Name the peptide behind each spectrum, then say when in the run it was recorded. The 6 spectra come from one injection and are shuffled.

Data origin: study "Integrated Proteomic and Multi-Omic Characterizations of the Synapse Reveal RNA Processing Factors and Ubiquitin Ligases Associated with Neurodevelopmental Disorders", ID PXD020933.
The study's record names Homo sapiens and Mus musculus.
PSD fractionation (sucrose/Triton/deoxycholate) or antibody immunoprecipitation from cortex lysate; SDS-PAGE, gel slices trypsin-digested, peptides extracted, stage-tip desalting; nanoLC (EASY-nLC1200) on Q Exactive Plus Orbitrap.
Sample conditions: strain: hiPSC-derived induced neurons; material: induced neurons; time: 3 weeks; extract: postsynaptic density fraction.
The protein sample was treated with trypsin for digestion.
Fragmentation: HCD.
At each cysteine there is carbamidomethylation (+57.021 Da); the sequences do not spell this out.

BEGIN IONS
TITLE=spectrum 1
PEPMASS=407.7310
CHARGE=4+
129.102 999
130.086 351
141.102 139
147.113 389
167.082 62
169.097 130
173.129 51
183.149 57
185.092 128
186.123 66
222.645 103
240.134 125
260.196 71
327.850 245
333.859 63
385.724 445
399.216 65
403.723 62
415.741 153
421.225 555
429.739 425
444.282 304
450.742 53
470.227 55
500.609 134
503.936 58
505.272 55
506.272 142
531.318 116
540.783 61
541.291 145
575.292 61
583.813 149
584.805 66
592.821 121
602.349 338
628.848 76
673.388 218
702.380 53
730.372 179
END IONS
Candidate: KTTHRPHPAASPSLK
Estimated confidence: 0.99
Lower-ranked matches: none in contention
Ion assignments: 129.10: y1-H2O, 130.09: y1-NH3, 141.10: internal-PA-CO, 147.11: y1, 167.08: internal-SP-H2O, 169.10: internal-PA, 185.09: internal-SP, 222.65: y4^2, 240.13: internal-PAA, 260.20: y2, 385.72: y8^2, 421.23: b7-NH3^2, 429.74: b7^2, 444.28: y4, 500.61: y14^3, 505.27: b9-NH3^2, 531.32: y5, 540.78: b10-NH3^2, 583.81: b11-H2O^2, 592.82: b11^2, 602.35: y6, 673.39: y7
Eluted at 10.8 min

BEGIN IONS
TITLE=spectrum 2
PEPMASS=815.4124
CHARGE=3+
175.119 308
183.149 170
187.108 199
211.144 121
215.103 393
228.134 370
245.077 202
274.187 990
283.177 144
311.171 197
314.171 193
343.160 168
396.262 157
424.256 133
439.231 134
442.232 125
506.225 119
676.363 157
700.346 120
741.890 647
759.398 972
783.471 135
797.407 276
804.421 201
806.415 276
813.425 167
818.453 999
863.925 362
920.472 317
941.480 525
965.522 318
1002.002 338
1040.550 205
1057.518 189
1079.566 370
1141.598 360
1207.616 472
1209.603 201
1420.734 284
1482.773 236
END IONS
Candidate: VDVQYLDEPMLTVHQTVSDVR
Estimated confidence: 0.99
Lower-ranked matches: none in contention
Ion assignments: 175.12: y1, 187.11: a2, 215.10: b2, 228.13: internal-VQ, 245.08: internal-DE, 274.19: y2, 314.17: b3, 343.16: internal-DVQ, 442.23: b4, 506.23: internal-DVQY, 676.36: y6, 741.89: y13^2, 797.41: y14-H2O^2, 804.42: y7, 806.42: y14^2, 863.93: y15^2, 920.47: y16^2, 941.48: y8, 1002.00: y17^2, 1040.55: y9, 1057.52: y18-NH3^2, 1141.60: y10, 1482.77: y13
Probably co-isolated: LPGGVQNFPQFSALR, 2+, precursor 815.94. Ions: 211.14: b2, 424.26: b5, 813.43: b8, 818.45: y7, 965.52: y8, 1079.57: y9, 1207.62: y10, 1420.73: y13
Eluted at 71.6 min

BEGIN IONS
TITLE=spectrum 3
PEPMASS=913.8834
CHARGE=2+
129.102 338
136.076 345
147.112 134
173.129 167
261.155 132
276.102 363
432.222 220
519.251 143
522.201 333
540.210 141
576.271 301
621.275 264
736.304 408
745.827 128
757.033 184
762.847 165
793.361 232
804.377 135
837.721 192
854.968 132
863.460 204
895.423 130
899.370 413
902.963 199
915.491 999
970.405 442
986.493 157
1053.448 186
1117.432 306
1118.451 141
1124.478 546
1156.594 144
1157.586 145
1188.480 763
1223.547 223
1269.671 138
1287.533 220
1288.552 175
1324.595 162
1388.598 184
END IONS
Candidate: SGMYTVAM(+15.99)AYCGSGNNK
Estimated confidence: 0.99
Lower-ranked matches: none in contention
Ion assignments: 129.10: y1-H2O, 136.08: imm(Y), 147.11: y1, 261.16: y2, 276.10: b3, 432.22: y4, 519.25: y5, 522.20: b5-H2O, 540.21: b5, 576.27: y6, 621.28: b6-H2O, 736.30: y7, 899.37: y8, 970.41: y9, 1117.43: y10, 1124.48: y11-CH4SO, 1188.48: y11, 1223.55: y12-CH4SO, 1287.53: y12, 1324.60: y13-CH4SO, 1388.60: y13
Eluted at 42.2 min

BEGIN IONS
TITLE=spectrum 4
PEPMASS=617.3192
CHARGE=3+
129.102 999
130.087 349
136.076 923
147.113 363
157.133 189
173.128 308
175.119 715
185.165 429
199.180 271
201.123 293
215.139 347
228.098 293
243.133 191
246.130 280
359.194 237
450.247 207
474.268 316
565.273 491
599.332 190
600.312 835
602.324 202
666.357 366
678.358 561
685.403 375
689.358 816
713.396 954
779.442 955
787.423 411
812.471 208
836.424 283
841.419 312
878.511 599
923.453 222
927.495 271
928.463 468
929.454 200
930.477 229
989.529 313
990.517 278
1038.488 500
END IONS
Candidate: RVGTEGLVDSFSQGLER
Estimated confidence: 0.99
Lower-ranked matches: none in contention
Ion assignments: 175.12: y1, 474.27: y4, 600.31: b6, 602.32: y5, 685.40: a7, 689.36: y6, 713.40: b7, 812.47: b8, 836.42: y7, 923.45: y8, 927.50: b9, 1038.49: y9
Eluted at 58.7 min

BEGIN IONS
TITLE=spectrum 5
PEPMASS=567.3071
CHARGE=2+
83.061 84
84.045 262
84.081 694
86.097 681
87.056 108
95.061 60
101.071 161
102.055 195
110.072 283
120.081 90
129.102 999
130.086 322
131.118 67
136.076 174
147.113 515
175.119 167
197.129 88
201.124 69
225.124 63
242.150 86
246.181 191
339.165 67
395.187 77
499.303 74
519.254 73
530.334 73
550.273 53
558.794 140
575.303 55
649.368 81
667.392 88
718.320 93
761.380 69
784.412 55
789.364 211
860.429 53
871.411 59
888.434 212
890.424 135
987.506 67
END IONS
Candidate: (-17.03)-QLNQHNAVVK
Estimated confidence: 0.99
Lower-ranked matches: none in contention
Ion assignments: 84.05: a1, 84.08: imm(K-NH3), 86.10: imm(L/I), 87.06: imm(N), 101.07: imm(Q), 110.07: imm(H), 129.10: y1-H2O, 130.09: y1-NH3, 147.11: y1, 197.13: a2, 225.12: b2, 246.18: y2, 339.17: b3, 395.19: b7^2, 530.33: y5, 558.79: parent-NH3^2, 667.39: y6, 718.32: b6, 789.36: b7, 871.41: b8-NH3, 888.43: b8, 987.51: b9
Eluted at 27.2 min

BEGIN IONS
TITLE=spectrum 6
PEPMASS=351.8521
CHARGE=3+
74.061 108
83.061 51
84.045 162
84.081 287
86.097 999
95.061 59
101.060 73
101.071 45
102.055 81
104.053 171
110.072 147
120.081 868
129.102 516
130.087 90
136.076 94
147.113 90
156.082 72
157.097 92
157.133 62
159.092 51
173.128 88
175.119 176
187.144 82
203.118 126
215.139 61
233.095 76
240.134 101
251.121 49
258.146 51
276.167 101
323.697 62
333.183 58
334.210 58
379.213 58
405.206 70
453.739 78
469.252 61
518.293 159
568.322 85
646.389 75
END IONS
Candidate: FMEKLETR
Estimated confidence: 0.99
Lower-ranked matches: none in contention
Ion assignments: 74.06: imm(T), 84.05: imm(E-H2O), 84.08: imm(K-NH3), 86.10: imm(L/I), 102.06: imm(E), 104.05: imm(M), 120.08: imm(F), 175.12: y1, 240.13: internal-EK-H2O, 251.12: a2, 258.15: internal-EK, 276.17: y2, 323.70: y5^2, 379.21: y6-H2O^2, 405.21: y3, 453.74: y7^2, 518.29: y4, 646.39: y5
Eluted at 27.7 min